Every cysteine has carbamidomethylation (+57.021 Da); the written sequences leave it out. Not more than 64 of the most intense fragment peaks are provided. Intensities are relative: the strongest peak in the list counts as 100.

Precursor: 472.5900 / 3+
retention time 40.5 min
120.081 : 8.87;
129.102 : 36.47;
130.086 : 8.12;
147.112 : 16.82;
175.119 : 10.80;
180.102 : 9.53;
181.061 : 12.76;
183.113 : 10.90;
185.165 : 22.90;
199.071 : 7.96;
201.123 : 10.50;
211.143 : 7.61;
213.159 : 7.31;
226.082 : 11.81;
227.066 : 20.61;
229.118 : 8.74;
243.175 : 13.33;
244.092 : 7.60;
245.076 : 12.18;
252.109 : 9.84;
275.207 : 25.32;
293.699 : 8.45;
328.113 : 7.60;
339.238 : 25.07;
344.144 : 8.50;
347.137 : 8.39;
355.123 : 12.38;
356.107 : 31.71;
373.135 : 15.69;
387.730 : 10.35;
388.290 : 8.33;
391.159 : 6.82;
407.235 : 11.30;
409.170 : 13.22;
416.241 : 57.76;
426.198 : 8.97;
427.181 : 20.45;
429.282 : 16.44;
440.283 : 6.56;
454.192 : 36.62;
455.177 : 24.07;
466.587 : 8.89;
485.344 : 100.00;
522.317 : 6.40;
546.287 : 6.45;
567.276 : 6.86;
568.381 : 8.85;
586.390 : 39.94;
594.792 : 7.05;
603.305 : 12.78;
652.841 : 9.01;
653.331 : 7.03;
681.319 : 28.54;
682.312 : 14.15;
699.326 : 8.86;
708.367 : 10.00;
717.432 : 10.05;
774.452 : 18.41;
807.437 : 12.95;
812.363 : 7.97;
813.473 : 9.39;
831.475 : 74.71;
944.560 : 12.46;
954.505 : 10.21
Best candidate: QDEVLGGMTPLKK
Certainty: 0.99
Modifications: none; Calculated mass: 1414.7490 Da; Matched intensity: 77%; Bond coverage: 11 of 12; Species: Homo sapiens; Precursor neutral mass: 1414.748 Da; Residues the ladder does not order: Q1-D2
Marked peaks:
120.081 : 8.87 "none";
129.102 : 36.47 "y(1)-H2O";
130.086 : 8.12 "y(1)-NH3";
147.112 : 16.82 "y(1)";
175.119 : 10.80 "none";
180.102 : 9.53 "none";
181.061 : 12.76 "none";
183.113 : 10.90 "none";
185.165 : 22.90 "int(VL-CO)";
199.071 : 7.96 "none";
201.123 : 10.50 "int(EV-CO)";
211.143 : 7.61 "int(PL)";
213.159 : 7.31 "int(VL)";
226.082 : 11.81 "b(2)-H2O";
227.066 : 20.61 "b(2)-NH3";
229.118 : 8.74 "int(EV)";
243.175 : 13.33 "y(4) 2+";
244.092 : 7.60 "b(2)";
245.076 : 12.18 "int(DE)";
252.109 : 9.84 "none";
275.207 : 25.32 "y(2)";
293.699 : 8.45 "y(5) 2+";
328.113 : 7.60 "none";
339.238 : 25.07 "int(PLK)";
344.144 : 8.50 "int(DEV)";
347.137 : 8.39 "int(GGMT)";
355.123 : 12.38 "b(3)-H2O";
356.107 : 31.71 "b(3)-NH3";
373.135 : 15.69 "b(3)";
387.730 : 10.35 "y(7) 2+";
388.290 : 8.33 "y(3)";
391.159 : 6.82 "none";
407.235 : 11.30 "y(8)-H2O 2+";
409.170 : 13.22 "none";
416.241 : 57.76 "y(8) 2+";
426.198 : 8.97 "none";
427.181 : 20.45 "none";
429.282 : 16.44 "none";
440.283 : 6.56 "int(TPLK)";
454.192 : 36.62 "b(4)-H2O";
455.177 : 24.07 "b(4)-NH3";
466.587 : 8.89 "precursor-H2O 3+";
485.344 : 100.00 "y(4)";
522.317 : 6.40 "y(10) 2+";
546.287 : 6.45 "none";
567.276 : 6.86 "b(5)-H2O";
568.381 : 8.85 "y(5)-H2O";
586.390 : 39.94 "y(5)";
594.792 : 7.05 "none";
603.305 : 12.78 "none";
652.841 : 9.01 "none";
653.331 : 7.03 "none";
681.319 : 28.54 "b(7)-H2O";
682.312 : 14.15 "none";
699.326 : 8.86 "b(7)";
708.367 : 10.00 "none";
717.432 : 10.05 "y(6)";
774.452 : 18.41 "y(7)";
807.437 : 12.95 "none";
812.363 : 7.97 "b(8)-H2O";
813.473 : 9.39 "none";
831.475 : 74.71 "y(8)";
944.560 : 12.46 "y(9)";
954.505 : 10.21 "none"

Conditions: Organism of origin: Homo sapiens. Tandem mass spectra were obtained by HCD.